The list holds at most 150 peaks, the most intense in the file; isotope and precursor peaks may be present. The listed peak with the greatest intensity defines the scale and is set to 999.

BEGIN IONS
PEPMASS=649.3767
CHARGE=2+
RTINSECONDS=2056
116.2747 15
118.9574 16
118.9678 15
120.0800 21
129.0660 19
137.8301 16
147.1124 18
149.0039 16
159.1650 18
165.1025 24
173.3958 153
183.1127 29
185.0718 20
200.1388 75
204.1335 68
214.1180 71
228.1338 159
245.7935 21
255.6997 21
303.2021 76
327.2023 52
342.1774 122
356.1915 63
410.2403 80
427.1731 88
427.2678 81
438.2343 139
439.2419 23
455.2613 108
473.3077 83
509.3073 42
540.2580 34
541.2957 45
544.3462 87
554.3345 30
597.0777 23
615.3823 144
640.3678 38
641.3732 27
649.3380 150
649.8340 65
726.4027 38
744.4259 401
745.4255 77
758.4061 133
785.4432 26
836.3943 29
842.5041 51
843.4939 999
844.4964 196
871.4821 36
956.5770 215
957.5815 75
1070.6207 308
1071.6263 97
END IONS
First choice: GAVNIVQ[Deamidated]AAGLVGK (confident)
Theoretical neutral mass: 1296.7402 Da | Error: -1.0 ppm | Bonds covered: 11 of 13 | Protein: Large ribosomal subunit protein uL4 (rplD, A0A0D8FWT1) | Species: Ferrimicrobium acidiphilum | Neutral mass: 1296.739 Da | Order not fixed by the main ion series: G1-A2, G10-L11
Peaks accounted for:
y1 +K	147.1124
y2 +G	204.1335
y3 +V	303.2021
y5 +GL	473.3077
y6 +A	544.3462
y7 +A	615.3823
y8 +Q[Deamidated]	744.4259
y9 +V	843.4939
y10 +I	956.5770
y11 +N	1070.6207
b2 +GA	129.0660
b3 +V	228.1338
b4 +N	342.1774
b5 +I	455.2613
b6 +V	554.3345
b5-NH3	438.2343
a3	200.1388
a5	427.2678
prec-H2O++	640.3678
int. VN	214.1180
int. VNI	327.2023
b5-NH3 13C	439.2419
y8 13C	745.4255
y9 13C	844.4964
y10 13C	957.5815
y11 13C	1071.6263

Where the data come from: The sample comes from Ferrimicrobium acidiphilum DSM 19497. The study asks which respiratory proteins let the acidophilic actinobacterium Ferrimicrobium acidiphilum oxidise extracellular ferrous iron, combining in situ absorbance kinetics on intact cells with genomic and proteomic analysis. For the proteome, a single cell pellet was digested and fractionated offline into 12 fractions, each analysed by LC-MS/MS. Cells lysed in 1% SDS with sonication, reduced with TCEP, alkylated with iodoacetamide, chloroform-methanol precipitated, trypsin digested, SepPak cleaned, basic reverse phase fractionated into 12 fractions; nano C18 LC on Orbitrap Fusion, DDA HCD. The sample: run type: fraction series; strain: DSM 19497; material: cells; fraction: basic reverse phase fraction 11. Proteolysis: trypsin. The peptide ions were fragmented by HCD; the mass spectrometer was Orbitrap Fusion.